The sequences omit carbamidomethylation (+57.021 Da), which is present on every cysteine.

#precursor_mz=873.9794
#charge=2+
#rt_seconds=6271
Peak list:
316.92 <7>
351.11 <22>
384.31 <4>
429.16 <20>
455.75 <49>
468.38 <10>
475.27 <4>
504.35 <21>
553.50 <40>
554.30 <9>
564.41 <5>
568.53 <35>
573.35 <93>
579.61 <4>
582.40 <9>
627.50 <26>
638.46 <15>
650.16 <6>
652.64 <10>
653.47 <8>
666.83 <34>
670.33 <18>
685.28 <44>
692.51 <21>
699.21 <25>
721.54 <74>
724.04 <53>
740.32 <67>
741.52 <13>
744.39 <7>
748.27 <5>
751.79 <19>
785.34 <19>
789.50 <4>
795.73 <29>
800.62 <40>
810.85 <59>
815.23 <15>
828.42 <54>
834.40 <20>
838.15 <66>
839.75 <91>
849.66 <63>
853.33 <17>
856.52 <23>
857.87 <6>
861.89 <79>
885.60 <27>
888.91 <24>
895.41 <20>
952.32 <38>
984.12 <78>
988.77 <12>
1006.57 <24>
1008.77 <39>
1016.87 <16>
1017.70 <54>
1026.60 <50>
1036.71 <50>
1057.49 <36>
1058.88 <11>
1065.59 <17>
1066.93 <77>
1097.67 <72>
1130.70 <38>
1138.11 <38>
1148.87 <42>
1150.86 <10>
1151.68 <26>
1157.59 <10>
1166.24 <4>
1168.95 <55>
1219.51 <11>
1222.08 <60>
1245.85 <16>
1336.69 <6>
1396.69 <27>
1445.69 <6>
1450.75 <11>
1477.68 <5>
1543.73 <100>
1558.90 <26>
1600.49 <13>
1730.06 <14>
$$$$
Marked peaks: 351.11 [y3]; 721.54 [y7]; 834.40 [y8]; 468.38 [y9++]; 1006.57 [y10]; 1148.87 [y12]; 1219.51 [y13]; 429.16 [b5]; 670.33 [b8]; 1026.60 [b12]; 1097.67 [b13]; 1396.69 [b16]; 1543.73 [b17]; 582.40 [b7-NH3]; 895.41 [b11-H2O]
Potential peptides:
#1 NTAAAVAAAATLAGELFGK - 80%
#2 NTAAAVAAAATLAADLFGK - 10%
The fragments do not clearly separate these candidates.

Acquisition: Bacteroid proteomes of near isogenic Rhizobium leguminosarum strains were compared between pea nodules (bv. viciae A34) and common bean nodules (bv. phaseoli 4292). Absolute protein abundance was measured with a Hi3 spike-in standard, using three biological replicates each run three times. The sample: material: root nodule bacteroids. Digestion of the proteins employed trypsin. Setup: LTQ Orbitrap, CID. The fragment scans are low resolution (about ±0.5 m/z).